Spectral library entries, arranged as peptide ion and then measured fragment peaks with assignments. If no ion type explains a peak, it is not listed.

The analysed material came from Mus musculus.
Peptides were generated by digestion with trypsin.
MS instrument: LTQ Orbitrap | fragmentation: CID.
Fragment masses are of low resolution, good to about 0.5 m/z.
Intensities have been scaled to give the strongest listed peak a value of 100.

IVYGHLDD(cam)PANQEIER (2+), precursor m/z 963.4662
542.37 10 a5
570.37 11 b5
655.44 8 a6
674.49 8 y5
683.47 17 b6
684.55 6 b6 13C
747.59 36 y12++
788.62 8 y6
798.50 18 b7
799.57 11 b7 13C
857.61 100 y14++
954.45 8 precursor-H2O++
956.64 14 y8
1111.63 7 y9-NH3
1128.53 43 y9
1129.52 21 y9 13C
1226.55 8 y10-NH3
1243.53 58 y10
1244.63 27 y10 13C
1356.69 45 y11
1357.70 18 y11 13C
1380.60 10 b12
Probability correct: 0.90